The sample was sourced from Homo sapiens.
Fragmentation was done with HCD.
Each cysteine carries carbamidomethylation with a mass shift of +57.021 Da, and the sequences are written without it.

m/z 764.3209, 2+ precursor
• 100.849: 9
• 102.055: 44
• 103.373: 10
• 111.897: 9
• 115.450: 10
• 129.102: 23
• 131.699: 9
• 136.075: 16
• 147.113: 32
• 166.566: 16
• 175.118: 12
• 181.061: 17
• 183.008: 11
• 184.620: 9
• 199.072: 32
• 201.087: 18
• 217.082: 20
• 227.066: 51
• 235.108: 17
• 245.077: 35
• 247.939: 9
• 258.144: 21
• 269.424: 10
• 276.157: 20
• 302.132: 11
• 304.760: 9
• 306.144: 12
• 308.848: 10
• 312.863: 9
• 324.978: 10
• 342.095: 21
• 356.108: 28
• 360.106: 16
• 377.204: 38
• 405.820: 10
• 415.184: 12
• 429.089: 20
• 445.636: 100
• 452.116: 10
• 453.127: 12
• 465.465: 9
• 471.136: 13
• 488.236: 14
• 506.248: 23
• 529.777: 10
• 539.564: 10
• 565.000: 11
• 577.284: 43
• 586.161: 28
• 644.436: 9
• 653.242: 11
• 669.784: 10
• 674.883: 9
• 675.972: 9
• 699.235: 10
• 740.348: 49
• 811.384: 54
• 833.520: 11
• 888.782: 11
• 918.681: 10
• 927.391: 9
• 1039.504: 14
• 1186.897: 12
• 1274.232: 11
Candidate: EDEDDLAYAETEK
Certainty: 98%
Mods: none
Share of listed intensity explained: 56%
Species: Homo sapiens
Order not fixed by the main ion series: E1-D2, E3-D4, D5-L6
Annotated peaks: 811.384 y7+, 227.066 b2-H2O+, 740.348 y6+, 102.055 a1+, 577.284 y5+, 377.204 y3+, 245.077 b2+, 147.113 y1+, 356.108 b3-H2O+, 586.161 b5-H2O+, 129.102 y1-H2O+, 506.248 y4+, 258.144 y2-H2O+, 342.095 internal DED-H2O, 276.157 y2+, 217.082 a2+, 201.087 internal AE, 235.108 internal AY, 136.075 Imm-Y, 360.106 internal DED, 1039.504 y9+, 488.236 y4-H2O+, 471.136 b4-H2O+, 415.184 internal DDLA, 306.144 internal AYA